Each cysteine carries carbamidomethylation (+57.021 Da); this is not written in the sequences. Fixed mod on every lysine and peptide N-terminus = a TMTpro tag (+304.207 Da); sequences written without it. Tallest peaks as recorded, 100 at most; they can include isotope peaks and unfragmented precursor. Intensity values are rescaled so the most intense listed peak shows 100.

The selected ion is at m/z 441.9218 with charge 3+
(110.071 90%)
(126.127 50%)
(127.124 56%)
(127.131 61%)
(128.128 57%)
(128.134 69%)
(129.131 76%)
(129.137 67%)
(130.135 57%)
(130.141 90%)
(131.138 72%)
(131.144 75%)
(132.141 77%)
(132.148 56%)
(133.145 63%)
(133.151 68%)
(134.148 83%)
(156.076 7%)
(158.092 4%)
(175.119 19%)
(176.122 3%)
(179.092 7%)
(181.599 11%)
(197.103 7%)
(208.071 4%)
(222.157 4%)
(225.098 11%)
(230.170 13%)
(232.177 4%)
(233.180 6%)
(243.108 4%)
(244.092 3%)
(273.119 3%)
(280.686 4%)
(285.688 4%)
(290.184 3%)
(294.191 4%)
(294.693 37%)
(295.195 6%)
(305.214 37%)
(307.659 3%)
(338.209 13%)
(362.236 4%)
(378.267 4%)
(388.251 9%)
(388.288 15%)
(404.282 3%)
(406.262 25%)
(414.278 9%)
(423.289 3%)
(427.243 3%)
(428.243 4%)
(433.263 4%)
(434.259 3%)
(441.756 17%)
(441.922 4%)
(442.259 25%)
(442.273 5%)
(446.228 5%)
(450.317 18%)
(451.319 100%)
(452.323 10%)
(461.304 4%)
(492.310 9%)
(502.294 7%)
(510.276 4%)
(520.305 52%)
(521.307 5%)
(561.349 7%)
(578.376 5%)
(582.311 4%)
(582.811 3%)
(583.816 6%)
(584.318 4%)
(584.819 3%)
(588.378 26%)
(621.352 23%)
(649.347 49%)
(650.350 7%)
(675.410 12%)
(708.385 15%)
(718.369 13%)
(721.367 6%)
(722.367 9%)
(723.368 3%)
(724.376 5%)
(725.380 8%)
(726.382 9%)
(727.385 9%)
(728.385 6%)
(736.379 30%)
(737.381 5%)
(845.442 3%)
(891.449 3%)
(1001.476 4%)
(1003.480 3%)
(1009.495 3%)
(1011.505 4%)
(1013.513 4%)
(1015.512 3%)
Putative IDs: {"AGSESHK": 0.40, "AGESSHK": 0.35}
Peak annotations for the leading candidate: 110.071 -> Imm-H | 126.127 -> tag reporter | 127.124 -> tag reporter | 127.131 -> tag reporter | 128.128 -> tag reporter | 128.134 -> tag reporter | 129.131 -> tag reporter | 129.137 -> tag reporter | 130.135 -> tag reporter | 130.141 -> tag reporter | 131.138 -> tag reporter | 131.144 -> tag reporter | 132.141 -> tag reporter | 132.148 -> tag reporter | 133.145 -> tag reporter | 133.151 -> tag reporter | 134.148 -> tag reporter | 197.103 -> int(SH-CO) | 225.098 -> int(SH) | 294.693 -> y2 2+ | 295.195 -> y2 2+ 13C | 305.214 -> cleaved tag | 338.209 -> y3 2+ | 441.922 -> p 3+ | 451.319 -> y1 | 452.323 -> y1 13C | 492.310 -> a3 | 502.294 -> b3-H2O | 520.305 -> b3 | 521.307 -> b3 13C | 588.378 -> y2 | 621.352 -> a4 | 649.347 -> b4 | 650.350 -> b4 13C | 675.410 -> y3 | 708.385 -> a5 | 718.369 -> b5-H2O | 736.379 -> b5 | 737.381 -> b5 13C

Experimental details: Species: Mus musculus. Sample details: material: liver; mixed channels: liver from 8 mouse strains (129S1/SvImJ, A/J, C57BL/6J, CAST/EiJ, NOD/ShiLtJ, NZO/HlLtJ, PWK/PhJ, WSB/EiJ). Protease used: trypsin. Tandem mass spectra were obtained on Orbitrap Eclipse by means of HCD fragmentation.